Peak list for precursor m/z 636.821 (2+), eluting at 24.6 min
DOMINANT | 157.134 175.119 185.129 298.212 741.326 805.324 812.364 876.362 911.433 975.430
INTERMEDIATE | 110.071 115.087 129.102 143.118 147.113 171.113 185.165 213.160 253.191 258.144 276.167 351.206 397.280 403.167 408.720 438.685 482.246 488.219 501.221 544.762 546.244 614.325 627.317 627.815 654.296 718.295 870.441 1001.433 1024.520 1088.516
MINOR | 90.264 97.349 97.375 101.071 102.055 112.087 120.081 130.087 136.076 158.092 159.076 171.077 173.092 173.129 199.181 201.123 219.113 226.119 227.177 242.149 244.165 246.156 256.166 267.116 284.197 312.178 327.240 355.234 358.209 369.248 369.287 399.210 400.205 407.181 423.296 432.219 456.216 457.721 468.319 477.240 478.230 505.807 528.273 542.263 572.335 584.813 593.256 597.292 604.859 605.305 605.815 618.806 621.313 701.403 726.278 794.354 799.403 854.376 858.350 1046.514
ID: ALLVASGDM(ox)SHR
Confidence: very high
Elemental formula: C52H89N17O18S
Theoretical neutral mass: 1271.6292 Da
Bond coverage: 9 of 11
Order not fixed by the main ion series: A1-L2, G7-D8
Fragment assignments: y1+ = 175.119, y2+ = 312.178, y3+ = 399.210, y4+ = 546.244, y6+ = 718.295, y7+ = 805.324, y7++ = 403.167, y8+ = 876.362, y8++ = 438.685, y9+ = 975.430, y9++ = 488.219, y10+ = 1088.516, y10++ = 544.762, b2+ = 185.129, b3+ = 298.212, b4+ = 397.280, b5+ = 468.319, y1-NH3+ = 158.092, y4-CH4SO+ = 482.246, y6-CH4SO+ = 654.296, y7-CH4SO+ = 741.326, y8-CH4SO+ = 812.364, y8-H2O+ = 858.350, y9-CH4SO+ = 911.433, y10-CH4SO+ = 1024.520, a2+ = 157.134, a4+ = 369.287, precursor-H2O++ = 627.815, int. VA-CO = 143.118, int. AS = 159.076, int. VA = 171.113, int. LV-CO = 185.165, int. LL-CO = 199.181, int. LV = 213.160, int. LL = 227.177, int. VAS = 258.144, int. LVA = 284.197, Imm-H = 110.071, Imm-R-NH3 = 112.087

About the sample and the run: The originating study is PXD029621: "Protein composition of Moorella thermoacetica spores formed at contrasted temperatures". Material from Moorella thermoacetica ATCC 39073 was analysed. Experimental condition: strain: ATCC 39073; material: spores; treatment: sporulation at 55 °C; medium: meat liver agar; extract: total spore protein extract. Enzyme: trypsin. MS2 spectra: HCD, acquired on Exactive Plus.